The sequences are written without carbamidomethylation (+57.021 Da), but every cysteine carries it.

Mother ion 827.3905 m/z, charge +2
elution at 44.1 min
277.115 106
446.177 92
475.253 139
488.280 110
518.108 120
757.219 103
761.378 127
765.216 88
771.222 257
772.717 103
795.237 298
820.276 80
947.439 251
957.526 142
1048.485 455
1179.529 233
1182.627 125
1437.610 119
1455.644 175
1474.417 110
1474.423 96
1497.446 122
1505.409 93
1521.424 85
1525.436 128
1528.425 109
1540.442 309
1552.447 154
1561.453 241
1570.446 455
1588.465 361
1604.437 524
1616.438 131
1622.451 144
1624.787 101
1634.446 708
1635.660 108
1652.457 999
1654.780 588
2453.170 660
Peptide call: VVFEMTEGGSEVQNK (prob. 0.90)
PTMs: none
Matched intensity: 16%
Bond coverage: 6 of 14
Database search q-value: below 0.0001
Order taken from the database: F3-E4, E7-G8, G9-E11, V12-K15
Fragment ions: 475.253 [b4], 488.280 [y4], 761.378 [y7], 947.439 [y9], 1048.485 [y10], 1179.529 [y11], 1455.644 [y13]

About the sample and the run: Digestion enzyme: trypsin. Measurements were performed with timsTOF Pro as the instrument.